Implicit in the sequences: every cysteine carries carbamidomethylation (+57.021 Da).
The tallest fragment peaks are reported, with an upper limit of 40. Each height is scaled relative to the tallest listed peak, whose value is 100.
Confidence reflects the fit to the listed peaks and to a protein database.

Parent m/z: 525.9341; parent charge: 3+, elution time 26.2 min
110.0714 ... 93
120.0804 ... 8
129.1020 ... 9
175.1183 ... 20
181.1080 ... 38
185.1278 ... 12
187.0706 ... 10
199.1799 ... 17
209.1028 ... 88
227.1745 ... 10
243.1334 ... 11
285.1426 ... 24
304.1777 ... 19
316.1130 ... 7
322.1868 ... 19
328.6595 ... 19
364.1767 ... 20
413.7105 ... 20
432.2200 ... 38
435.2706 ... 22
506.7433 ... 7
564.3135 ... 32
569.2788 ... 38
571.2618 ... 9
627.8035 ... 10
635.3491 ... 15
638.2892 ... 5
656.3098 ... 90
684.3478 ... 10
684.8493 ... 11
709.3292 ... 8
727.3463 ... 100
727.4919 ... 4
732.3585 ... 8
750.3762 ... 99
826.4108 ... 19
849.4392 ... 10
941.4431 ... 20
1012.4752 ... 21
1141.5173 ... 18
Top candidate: HALLEADVASHQER - confident, 99%
Modifications: none; Chemical formula: C66H106N22O23; Precursor error: +0.2 ppm; Matched intensity: 97%; Bonds covered: 11 of 13; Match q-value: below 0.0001; Observed mass: 1574.780 Da
Annotated peaks: y6 (727.35) | b7 (750.38) | imm H (110.07) | y5 (656.31) | b2 (209.10) | y4 (569.28) | y3 (432.22) | a2 (181.11) | b5 (564.31) | y4²⁺ (285.14) | b4 (435.27) | y9 (1012.48) | y1 (175.12) | y6²⁺ (364.18) | y8 (941.44) | y7²⁺ (413.71) | b3 (322.19) | b3-H2O (304.18) | y5²⁺ (328.66) | y7 (826.41) | y10 (1141.52) | internal-LL-CO (199.18) | b6 (635.35) | internal-AL (185.13) | internal-LE (243.13) | y12²⁺ isotope (684.85) | b8 (849.44) | internal-LL (227.17) | internal-AD (187.07) | y12²⁺ (684.35) | y11²⁺ (627.80) | y10²⁺ (571.26) | y6-H2O (709.33) | b7-H2O (732.36) | internal-EAD (316.11) | y9²⁺ (506.74)

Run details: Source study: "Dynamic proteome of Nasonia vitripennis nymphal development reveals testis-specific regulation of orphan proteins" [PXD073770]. Origin (species): Nasonia vitripennis. Proteins were proteolysed with trypsin. Spectra from Q Exactive HF.